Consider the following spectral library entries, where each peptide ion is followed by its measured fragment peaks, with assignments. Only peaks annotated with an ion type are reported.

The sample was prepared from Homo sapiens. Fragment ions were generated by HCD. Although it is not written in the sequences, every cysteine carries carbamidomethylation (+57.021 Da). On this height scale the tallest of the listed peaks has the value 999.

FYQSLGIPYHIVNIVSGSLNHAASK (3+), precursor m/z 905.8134
110.072 ... 496 immonium H; 120.081 ... 632 immonium F; 129.102 ... 176 y1-H2O; 136.076 ... 999 immonium Y; 147.113 ... 108 y1
201.123 ... 91 internal SL; 258.145 ... 119 internal SLG; 261.123 ... 117 internal PY; 283.144 ... 903 a2; 292.129 ... 117 internal YQ
311.139 ... 283 b2; 376.219 ... 106 y4; 398.181 ... 312 internal PYH; 439.195 ... 99 b3; 511.267 ... 298 internal IPYH
610.331 ... 339 internal PYHIV; 621.305 ... 95 b5-H2O; 627.326 ... 161 y6; 823.940 ... 94 y16++; 884.457 ... 336 y9
954.004 ... 538 y18++; 971.492 ... 597 y10; 1070.562 ... 372 y11; 1297.688 ... 127 y13; 1396.730 ... 308 y14
Estimated probability: 0.99

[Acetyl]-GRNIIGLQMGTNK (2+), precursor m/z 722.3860
129.103 ... 117 y1-H2O; 216.098 ... 32 internal TN; 261.157 ... 128 y2; 299.172 ... 58 internal GLQ; 362.204 ... 98 y3
401.217 ... 24 y4-H2O; 419.225 ... 243 y4; 483.258 ... 442 b4; 550.269 ... 284 y5; 596.343 ... 288 b5
653.364 ... 254 b6; 661.304 ... 75 y6-NH3; 678.333 ... 235 y6; 713.385 ... 129 precursor-H2O++; 713.879 ... 319 precursor-NH3++
766.445 ... 75 b7; 791.411 ... 119 y7; 830.417 ... 31 y8-H2O; 831.419 ... 60 y8-NH3; 848.432 ... 991 y8
894.505 ... 82 b8; 944.506 ... 70 y9-NH3; 961.516 ... 999 y9
Estimated probability: 0.90

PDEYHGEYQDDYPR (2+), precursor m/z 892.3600
110.072 ... 63 immonium H; 136.076 ... 999 immonium Y; 255.146 ... 53 y2-NH3; 272.172 ... 63 y2; 342.131 ... 120 b3
435.237 ... 424 y3; 550.265 ... 218 y4; 640.276 ... 128 y10++; 786.327 ... 68 y12++; 883.863 ... 45 precursor-NH3++
956.414 ... 130 y7; 1142.473 ... 310 y9
Estimated probability: 0.90